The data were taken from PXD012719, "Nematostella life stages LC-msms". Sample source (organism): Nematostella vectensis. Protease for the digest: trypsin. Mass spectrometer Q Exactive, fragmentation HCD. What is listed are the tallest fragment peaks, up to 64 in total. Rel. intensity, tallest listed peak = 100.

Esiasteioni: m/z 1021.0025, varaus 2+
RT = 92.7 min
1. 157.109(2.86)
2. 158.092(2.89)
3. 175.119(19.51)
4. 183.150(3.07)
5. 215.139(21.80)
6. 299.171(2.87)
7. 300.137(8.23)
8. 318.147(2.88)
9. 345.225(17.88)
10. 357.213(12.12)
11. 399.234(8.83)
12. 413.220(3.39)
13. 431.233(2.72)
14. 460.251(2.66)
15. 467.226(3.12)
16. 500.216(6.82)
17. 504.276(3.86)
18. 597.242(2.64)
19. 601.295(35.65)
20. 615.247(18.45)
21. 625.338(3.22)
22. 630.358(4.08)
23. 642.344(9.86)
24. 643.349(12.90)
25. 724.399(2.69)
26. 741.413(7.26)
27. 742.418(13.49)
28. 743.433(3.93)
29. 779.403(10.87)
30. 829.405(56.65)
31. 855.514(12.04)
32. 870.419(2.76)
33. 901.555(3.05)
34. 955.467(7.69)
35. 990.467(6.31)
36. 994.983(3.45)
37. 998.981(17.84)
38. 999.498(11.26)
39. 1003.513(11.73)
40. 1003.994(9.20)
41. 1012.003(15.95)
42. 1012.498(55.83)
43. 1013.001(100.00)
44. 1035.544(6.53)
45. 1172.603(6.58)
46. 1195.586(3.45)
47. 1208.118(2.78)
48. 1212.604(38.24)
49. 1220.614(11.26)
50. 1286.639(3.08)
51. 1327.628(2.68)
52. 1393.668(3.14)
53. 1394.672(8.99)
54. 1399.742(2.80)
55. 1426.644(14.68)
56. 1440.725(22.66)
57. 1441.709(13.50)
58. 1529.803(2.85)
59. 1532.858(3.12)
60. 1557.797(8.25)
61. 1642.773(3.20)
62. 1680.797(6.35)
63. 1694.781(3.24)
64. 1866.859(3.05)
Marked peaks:
* 157.109 = y1-H2O+
* 158.092 = y1-NH3+
* 175.119 = y1+
* 399.234 = b3+
* 601.295 = b5+
* 829.405 = b7+
* 870.419 = y7+
* 1012.003 = precursor-H2O++
* 1012.498 = precursor-NH3++
* 1013.001 = precursor-NH3++ isotope
* 1195.586 = y10-NH3+
* 1212.604 = y10+
* 1327.628 = y11+
* 1440.725 = y12+
* 1642.773 = y14+
Top candidate: RLESDLDQLTYQMTTAR
Conf.: 0.90
Modifications: none
Monoisotopic mass: 2039.9946 Da
Error: -2.0 ppm
Intensity explained: 51%
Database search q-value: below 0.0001
Order not fixed by the main ion series: R1-E3, S4-D5, Q8-T10, Y11-A16